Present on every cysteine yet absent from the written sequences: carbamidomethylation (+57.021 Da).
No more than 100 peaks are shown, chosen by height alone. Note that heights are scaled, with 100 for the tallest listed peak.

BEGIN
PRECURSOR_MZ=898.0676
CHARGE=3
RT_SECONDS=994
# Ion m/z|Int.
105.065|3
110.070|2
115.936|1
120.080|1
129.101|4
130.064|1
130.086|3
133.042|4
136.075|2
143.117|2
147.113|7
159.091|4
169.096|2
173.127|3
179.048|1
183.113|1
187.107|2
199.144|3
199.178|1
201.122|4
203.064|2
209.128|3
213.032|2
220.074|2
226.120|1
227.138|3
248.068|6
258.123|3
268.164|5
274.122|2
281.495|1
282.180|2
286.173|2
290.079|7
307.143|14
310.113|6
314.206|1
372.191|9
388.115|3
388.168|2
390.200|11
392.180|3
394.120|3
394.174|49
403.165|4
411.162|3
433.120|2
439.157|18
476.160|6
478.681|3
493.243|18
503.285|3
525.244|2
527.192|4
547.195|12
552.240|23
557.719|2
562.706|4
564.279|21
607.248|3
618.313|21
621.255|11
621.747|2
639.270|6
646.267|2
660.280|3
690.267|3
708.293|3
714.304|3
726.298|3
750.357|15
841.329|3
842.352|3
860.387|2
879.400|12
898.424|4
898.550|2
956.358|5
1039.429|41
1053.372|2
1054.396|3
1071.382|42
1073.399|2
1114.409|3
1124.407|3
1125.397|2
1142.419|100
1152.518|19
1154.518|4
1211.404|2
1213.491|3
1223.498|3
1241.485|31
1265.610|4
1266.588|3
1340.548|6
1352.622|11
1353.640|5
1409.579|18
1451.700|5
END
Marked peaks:
immonium H 110.070
y1-H2O 129.101
y1-NH3 130.086
immonium C(cam) 133.042
y1 147.113
immonium W 159.091
int(VS-H2O) 169.096
int(IS-CO) 173.127
int(IS-H2O) 183.113
int(VS) 187.107
int(VV) 199.144
int(IS) 201.122
int(SD) 203.064
int(SC-CO) 220.074
int(SC) 248.068
int(WA) 258.123
int(VVS-H2O) 268.164
int(LC) 274.122
int(VVS) 286.173
int(CE) 290.079
y2 307.143
b3 310.113
int(SLL) 314.206
y3 394.174
int(LCE) 403.165
a4 411.162
int(SDDD) 433.120
b4 439.157
int(CEW) 476.160
b9++ 478.681
y4 493.243
b10-H2O++ 527.192
int(CEWA) 547.195
b5 552.240
b11-H2O++ 562.706
y5 564.279
b12++ 621.255
b6 639.270
b7-H2O 708.293
b14++ 714.304
b7 726.298
y6 750.357
b8 841.329
y7 879.400
b9 956.358
y8 1039.429
b10-H2O 1053.372
b10 1071.382
b11-H2O 1124.407
b11 1142.419
y9 1152.518
a12 1213.491
b12 1241.485
y10 1265.610
b13 1340.548
y11 1352.622
b14-H2O 1409.579
y12 1451.700
First choice: DGHEISSDDDAVVSLLCEWAVSCK
Certainty: 0.99
Modified residues: only the fixed ones
Elemental formula: C112H174N30O43S2
Calculated mass: 2691.1792 Da
Error: +0.6 ppm
Bond coverage: 21 of 23
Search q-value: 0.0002
Precursor neutral mass: 2691.181 Da

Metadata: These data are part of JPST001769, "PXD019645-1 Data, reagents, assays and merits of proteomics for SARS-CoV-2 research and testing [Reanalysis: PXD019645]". The digestion used trypsin. Instrument for these spectra: Orbitrap Fusion Lumos.